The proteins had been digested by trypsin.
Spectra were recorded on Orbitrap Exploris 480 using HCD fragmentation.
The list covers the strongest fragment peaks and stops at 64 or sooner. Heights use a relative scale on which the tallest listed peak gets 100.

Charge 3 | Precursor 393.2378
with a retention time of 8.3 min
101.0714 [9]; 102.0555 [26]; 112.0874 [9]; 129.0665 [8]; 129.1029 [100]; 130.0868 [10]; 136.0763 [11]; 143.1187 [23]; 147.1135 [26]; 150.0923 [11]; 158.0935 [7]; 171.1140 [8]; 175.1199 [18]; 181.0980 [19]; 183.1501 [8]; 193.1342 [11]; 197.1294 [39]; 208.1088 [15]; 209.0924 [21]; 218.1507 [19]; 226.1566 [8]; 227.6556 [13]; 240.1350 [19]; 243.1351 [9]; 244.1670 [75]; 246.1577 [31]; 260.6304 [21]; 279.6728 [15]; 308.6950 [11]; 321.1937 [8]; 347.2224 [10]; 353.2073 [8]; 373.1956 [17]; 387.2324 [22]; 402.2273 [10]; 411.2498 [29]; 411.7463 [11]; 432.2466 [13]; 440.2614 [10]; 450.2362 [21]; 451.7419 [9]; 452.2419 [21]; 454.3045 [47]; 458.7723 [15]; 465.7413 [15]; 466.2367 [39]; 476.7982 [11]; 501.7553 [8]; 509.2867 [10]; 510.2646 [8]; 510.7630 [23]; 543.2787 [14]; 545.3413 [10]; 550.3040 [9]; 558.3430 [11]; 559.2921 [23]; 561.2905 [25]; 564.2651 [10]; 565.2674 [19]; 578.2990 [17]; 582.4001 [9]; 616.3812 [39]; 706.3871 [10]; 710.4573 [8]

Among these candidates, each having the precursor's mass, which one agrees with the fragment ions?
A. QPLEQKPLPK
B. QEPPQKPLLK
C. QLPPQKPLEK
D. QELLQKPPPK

Final answer: A, QPLEQKPLPK.

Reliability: very high, 99%
Fragment annotation: a1 = 101.0714, Imm-E = 102.0555, y1-H2O = 129.1029, y1-NH3 = 130.0868, y1 = 147.1135, b2-H2O = 208.1088, b2-NH3 = 209.0924, y2-H2O = 226.1566, y4^2 = 227.6556, y2 = 244.1670, b3-H2O = 321.1937, y6-NH3^2 = 347.2224, prec-H2O^3 = 387.2324, b7-H2O^2 = 402.2273, y7-H2O^2 = 411.2498, y7-NH3^2 = 411.7463, b4-H2O = 450.2362, y4 = 454.3045, b8-H2O^2 = 458.7723, y8^2 = 476.7982, b5-H2O = 578.2990, y5 = 582.4001, b6-H2O = 706.3871, y6 = 710.4573